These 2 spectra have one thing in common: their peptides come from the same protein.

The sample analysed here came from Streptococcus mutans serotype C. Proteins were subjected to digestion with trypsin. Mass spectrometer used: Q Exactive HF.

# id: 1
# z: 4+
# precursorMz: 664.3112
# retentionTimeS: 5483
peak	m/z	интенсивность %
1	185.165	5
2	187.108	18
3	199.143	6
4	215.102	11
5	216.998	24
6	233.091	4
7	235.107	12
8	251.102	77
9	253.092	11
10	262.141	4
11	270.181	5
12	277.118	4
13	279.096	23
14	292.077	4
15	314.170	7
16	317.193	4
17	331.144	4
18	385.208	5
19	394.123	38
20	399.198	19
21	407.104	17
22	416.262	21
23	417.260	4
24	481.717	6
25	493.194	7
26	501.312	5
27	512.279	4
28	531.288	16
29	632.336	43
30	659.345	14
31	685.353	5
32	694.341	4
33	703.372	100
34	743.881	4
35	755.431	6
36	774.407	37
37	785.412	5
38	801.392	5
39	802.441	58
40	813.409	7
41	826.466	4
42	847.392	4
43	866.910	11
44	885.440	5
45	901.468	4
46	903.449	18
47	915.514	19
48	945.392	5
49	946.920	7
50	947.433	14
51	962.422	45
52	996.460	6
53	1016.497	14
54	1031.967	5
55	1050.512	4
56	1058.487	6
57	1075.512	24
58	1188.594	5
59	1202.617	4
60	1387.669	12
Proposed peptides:
1. DYDVVAVC[Carbamidomethyl]MDVGEGKDLEFIHDK: near certain, 99%
Peaks accounted for:
y2	262.14
y3	399.20
y4	512.28
y5	659.35
y7	901.47
y8	1016.50
y12	1387.67
y12²⁺	694.34
y13²⁺	743.88
y14²⁺	801.39
y15²⁺	866.91
y16²⁺	946.92
y17²⁺	996.46
y18²⁺	1031.97
b2	279.10
b3	394.12
b4	493.19
y12-H2O²⁺	685.35
a2	251.10
internal VVA	270.18
internal DVV	314.17
internal AVC[Carbamidomethyl]	331.14
internal DVVA	385.21
internal C[Carbamidomethyl]MD	407.10
Probable co-eluting peptide: AKIDDLVANFEASDNIVR [z=3] - y4 501.31, y6 703.37, b7 755.43, y7 774.41, b8 826.47, y8 903.45, y9 1050.51

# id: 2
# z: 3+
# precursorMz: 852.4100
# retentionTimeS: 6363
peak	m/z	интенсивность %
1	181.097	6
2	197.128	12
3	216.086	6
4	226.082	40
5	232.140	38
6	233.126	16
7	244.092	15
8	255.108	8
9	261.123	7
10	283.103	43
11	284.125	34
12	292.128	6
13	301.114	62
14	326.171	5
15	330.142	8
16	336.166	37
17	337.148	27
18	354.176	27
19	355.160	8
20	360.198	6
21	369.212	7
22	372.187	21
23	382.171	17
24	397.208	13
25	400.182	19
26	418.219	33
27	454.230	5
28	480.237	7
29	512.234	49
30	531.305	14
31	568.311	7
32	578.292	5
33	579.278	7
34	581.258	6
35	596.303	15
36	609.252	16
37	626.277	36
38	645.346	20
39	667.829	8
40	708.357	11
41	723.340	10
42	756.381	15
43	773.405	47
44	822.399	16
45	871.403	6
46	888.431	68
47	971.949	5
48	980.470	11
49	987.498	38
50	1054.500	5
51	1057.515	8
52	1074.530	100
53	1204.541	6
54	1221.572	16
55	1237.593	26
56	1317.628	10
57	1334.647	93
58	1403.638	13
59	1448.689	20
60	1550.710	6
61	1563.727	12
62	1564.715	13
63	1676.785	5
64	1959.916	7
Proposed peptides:
1. ENGVPVPADLDNPYSVDQNLWGR: near certain, 99%
Peaks accounted for:
y2	232.14
y3	418.22
y4	531.31
y5	645.35
y6	773.41
y7	888.43
y8	987.50
y9	1074.53
y10	1237.59
y11	1334.65
y11²⁺	667.83
y12	1448.69
y13	1563.73
y14	1676.79
y17	1959.92
y17²⁺	980.47
b2	244.09
b3	301.11
b4	400.18
b6	596.30
b12	1221.57
y6-NH3	756.38
y7-NH3	871.40
y11-NH3	1317.63
y17-NH3²⁺	971.95
b2-H2O	226.08
b3-H2O	283.10
b4-H2O	382.17
b6-H2O	578.29
b6-NH3	579.28
b12-NH3	1204.54
b15-H2O	1550.71
a4	372.19
a6	568.31
internal VP	197.13
internal PY-CO	233.13
internal PY	261.12
internal PAD	284.13
internal PADL	397.21
internal PADLD	512.23
internal PADLDN	626.28

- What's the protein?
  Argininosuccinate synthase (argG, Q8CWZ0).

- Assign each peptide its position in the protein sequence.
  DYDVVAVCMDVGEGKDLEFIHDK (26-48), ENGVPVPADLDNPYSVDQNLWGR (159-181).

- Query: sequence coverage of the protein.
  46 out of 396 residues (12%).